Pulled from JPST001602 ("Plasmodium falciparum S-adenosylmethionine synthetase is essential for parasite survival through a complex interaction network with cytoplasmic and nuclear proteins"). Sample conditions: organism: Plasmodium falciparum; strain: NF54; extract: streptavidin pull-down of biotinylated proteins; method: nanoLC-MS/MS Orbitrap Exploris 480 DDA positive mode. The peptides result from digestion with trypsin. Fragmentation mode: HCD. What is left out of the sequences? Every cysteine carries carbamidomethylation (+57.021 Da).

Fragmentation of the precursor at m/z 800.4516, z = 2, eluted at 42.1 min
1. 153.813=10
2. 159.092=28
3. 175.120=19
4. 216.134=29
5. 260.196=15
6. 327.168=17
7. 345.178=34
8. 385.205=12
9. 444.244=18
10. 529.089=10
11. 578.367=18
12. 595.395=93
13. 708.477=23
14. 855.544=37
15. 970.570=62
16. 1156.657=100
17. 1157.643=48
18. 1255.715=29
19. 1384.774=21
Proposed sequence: SKEVWDFLPPIIR, 0.99
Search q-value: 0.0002
Precursor neutral mass: 1598.889 Da
Order taken from the database: S1-K2, P9-I12
Interpreted peaks: 159.092 (immonium W) | 175.120 (y1) | 216.134 (b2) | 327.168 (b3-H2O) | 345.178 (b3) | 444.244 (b4) | 578.367 (y5-NH3) | 595.395 (y5) | 708.477 (y6) | 855.544 (y7) | 970.570 (y8) | 1156.657 (y9) | 1255.715 (y10) | 1384.774 (y11)